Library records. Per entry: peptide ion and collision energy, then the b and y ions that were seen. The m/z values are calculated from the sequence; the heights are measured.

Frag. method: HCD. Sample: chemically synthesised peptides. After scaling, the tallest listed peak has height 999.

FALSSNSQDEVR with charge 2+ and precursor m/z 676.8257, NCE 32
peak 175.12 100 y1
peak 219.11 719 b2
peak 274.19 120 y2
peak 332.20 100 b3
peak 403.23 120 y3
peak 419.23 30 b4
peak 424.20 10 y7^2+
peak 467.71 10 y8^2+
peak 511.23 20 y9^2+
peak 518.26 90 y4
peak 567.77 40 y10^2+
peak 646.32 100 y5
peak 733.35 240 y6
peak 847.39 250 y7
peak 934.42 539 y8
peak 1021.45 999 y9
peak 1134.54 340 y10
peak 1205.58 70 y11

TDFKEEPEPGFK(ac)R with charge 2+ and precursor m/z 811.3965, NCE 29
peak 175.12 40 y1
peak 217.08 80 b2
peak 345.22 20 y2
peak 364.15 60 b3
peak 492.25 50 b4
peak 621.29 200 b5
peak 629.82 230 y10^2+
peak 646.37 400 y5
peak 703.36 450 y11^2+
peak 750.33 250 b6
peak 760.87 30 y12^2+
peak 775.41 20 y6
peak 872.46 999 y7
peak 976.43 90 b8
peak 1001.51 350 y8
peak 1130.55 549 y9
peak 1258.64 50 y10

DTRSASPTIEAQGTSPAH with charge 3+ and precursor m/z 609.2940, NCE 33
peak 156.08 999 y1
peak 217.08 30 b2
peak 227.11 40 y2
peak 324.17 240 y3
peak 349.17 20 y7^2+
peak 358.17 30 b7^2+
peak 408.70 40 b8^2+
peak 411.20 80 y4
peak 465.24 40 b9^2+
peak 529.76 50 b10^2+
peak 531.25 30 b5
peak 556.27 40 y11^2+
peak 565.28 20 b11^2+
peak 569.27 220 y6
peak 618.28 120 b6
peak 697.33 30 y7
peak 768.36 90 y8
peak 800.38 40 b16^2+
peak 805.40 10 y16^2+
peak 816.38 190 b8
peak 897.41 40 y9
peak 929.47 80 b9
peak 1058.51 50 b10
peak 1129.55 20 b11

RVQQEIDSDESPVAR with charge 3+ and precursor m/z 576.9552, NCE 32
peak 175.12 120 y1
peak 221.64 190 y4^2+
peak 246.16 100 y2
peak 256.18 110 b2
peak 256.65 40 b4^2+
peak 265.16 50 y5^2+
peak 321.17 120 b5^2+
peak 345.22 70 y3
peak 377.71 10 b6^2+
peak 384.24 280 b3
peak 435.23 10 b7^2+
peak 442.28 699 y4
peak 478.74 20 b8^2+
peak 512.29 330 b4
peak 529.31 559 y5
peak 536.26 20 b9^2+
peak 641.34 999 b5
peak 658.35 330 y6
peak 754.42 280 b6
peak 773.38 190 y7
peak 860.41 210 y8
peak 869.45 290 b7
peak 956.48 60 b8
peak 975.44 380 y9
peak 1071.51 150 b9
peak 1088.52 30 y10
peak 1200.55 40 b10
peak 1287.58 20 b11

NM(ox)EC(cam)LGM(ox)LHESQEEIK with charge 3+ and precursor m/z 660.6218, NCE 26
peak 147.11 60 y1
peak 260.20 110 y2
peak 262.09 340 b2
peak 391.13 80 b3
peak 500.24 20 y8^2+
peak 551.16 20 b4
peak 630.30 60 y10^2+
peak 658.81 589 y11^2+
peak 715.35 310 y12^2+
peak 733.37 40 y6
peak 795.37 669 y13^2+
peak 859.89 999 y14^2+
peak 862.42 60 y7
peak 933.41 20 y15^2+
peak 999.47 50 y8
peak 1112.56 20 y9

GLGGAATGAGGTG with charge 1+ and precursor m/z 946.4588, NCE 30
peak 285.16 60 b4
peak 356.19 350 b5
peak 362.17 170 y5
peak 419.19 310 y6
peak 520.24 999 y7
peak 528.28 330 b7
peak 585.30 300 b8
peak 591.27 360 y8
peak 656.34 340 b9
peak 713.36 120 b10
peak 770.38 100 b11
peak 776.35 130 y11
peak 871.43 60 b12

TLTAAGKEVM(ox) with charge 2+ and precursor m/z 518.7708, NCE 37
peak 166.05 719 y1
peak 215.14 999 b2
peak 265.12 260 y2
peak 316.19 180 b3
peak 394.16 40 y3
peak 458.26 90 b5
peak 515.28 130 b6
peak 522.26 230 y4
peak 579.28 649 y5
peak 650.32 839 y6
peak 721.35 400 y7
peak 772.42 60 b8
peak 822.40 519 y8
peak 871.49 20 b9

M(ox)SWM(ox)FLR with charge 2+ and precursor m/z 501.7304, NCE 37
peak 175.12 867 y1
peak 235.07 193 b2
peak 288.20 337 y2
peak 421.15 108 b3
peak 435.27 999 y3
peak 582.31 602 y4
peak 768.39 301 y5
peak 855.42 144 y6

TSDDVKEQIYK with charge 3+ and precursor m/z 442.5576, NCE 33
peak 147.11 939 y1
peak 189.09 400 b2
peak 304.11 30 b3
peak 310.18 999 y2
peak 404.73 430 y6^2+
peak 419.14 70 b4
peak 423.26 210 y3
peak 454.27 579 y7^2+
peak 511.78 350 y8^2+
peak 551.32 160 y4
peak 569.29 330 y9^2+
peak 612.81 549 y10^2+
peak 680.36 739 y5
peak 808.46 759 y6
peak 907.52 170 y7
peak 1022.55 70 y8

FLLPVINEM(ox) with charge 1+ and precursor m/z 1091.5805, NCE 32
peak 166.05 210 y1
peak 261.16 629 b2
peak 295.10 260 y2
peak 374.24 290 b3
peak 409.14 450 y3
peak 471.30 170 b4
peak 522.22 360 y4
peak 570.36 490 b5
peak 621.29 20 y5
peak 683.45 100 b6
peak 718.34 999 y6
peak 831.43 170 y7
peak 926.53 40 b8

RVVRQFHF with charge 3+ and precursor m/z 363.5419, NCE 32
peak 166.09 999 y1
peak 256.18 999 b2
peak 303.15 294 y2
peak 320.21 764 b5^2+
peak 355.25 235 b3
peak 393.74 646 b6^2+
peak 462.27 353 b7^2+
peak 511.35 235 b4
peak 639.40 118 b5
peak 786.47 294 b6

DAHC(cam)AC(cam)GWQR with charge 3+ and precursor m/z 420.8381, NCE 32
peak 175.12 320 y1
peak 187.07 20 b2
peak 278.10 20 b5^2+
peak 303.18 609 y2
peak 324.13 280 b3
peak 358.12 10 b6^2+
peak 484.16 270 b4
peak 489.26 370 y3
peak 537.72 10 y8^2+
peak 546.28 999 y4
peak 555.20 230 b5
peak 706.31 150 y5
peak 715.23 30 b6
peak 772.25 60 b7
peak 777.35 20 y6
peak 937.38 20 y7

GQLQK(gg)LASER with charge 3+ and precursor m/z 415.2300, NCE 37
peak 175.12 360 y1
peak 186.09 440 b2
peak 299.17 110 b3
peak 304.16 80 y2
peak 391.19 480 y3
peak 462.23 999 y4
peak 575.31 490 y5
peak 669.37 20 b5
peak 817.45 110 y6
peak 945.51 20 y7

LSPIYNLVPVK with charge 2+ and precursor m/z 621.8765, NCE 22
peak 201.12 50 b2
peak 343.23 80 y3
peak 442.30 20 y4
peak 521.82 999 y9^2+
peak 565.33 50 y10^2+
peak 669.43 20 y6
peak 832.49 50 y7
peak 900.52 10 b8
peak 1042.63 50 y9